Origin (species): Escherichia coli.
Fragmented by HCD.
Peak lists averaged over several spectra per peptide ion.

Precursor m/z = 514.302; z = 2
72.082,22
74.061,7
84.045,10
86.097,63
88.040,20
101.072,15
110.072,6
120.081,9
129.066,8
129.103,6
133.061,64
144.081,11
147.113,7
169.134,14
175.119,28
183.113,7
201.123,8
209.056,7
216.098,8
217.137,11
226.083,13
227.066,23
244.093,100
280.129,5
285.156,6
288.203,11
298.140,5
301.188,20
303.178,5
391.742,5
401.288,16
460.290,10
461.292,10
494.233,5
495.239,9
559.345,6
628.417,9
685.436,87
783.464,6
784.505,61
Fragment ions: 147.113 = y1 +K, 301.188 = y3 +PG, 783.464 = y8, 129.103 = y1-H2O, 217.137 = a2, 84.045 = immonium Q-NH3, 86.097 = immonium L/I, 101.072 = immonium Q
ID: LMQALGLPGK, probability 90%
Mods: none | Matched intensity: 18% | Source protein: Fe(2+) transporter FeoB (feoB, P33650) | Protein's organism: Escherichia coli | Order not shown by the fragments: L1-M2, Q3-L7, P8-G9
Apparently also in the isolation window: DQVGNILIR (2+), giving 175.119 = y1, 244.093 = b2, 288.203 = y2, 401.288 = y3, 628.417 = y5, 685.436 = y6, 784.505 = y7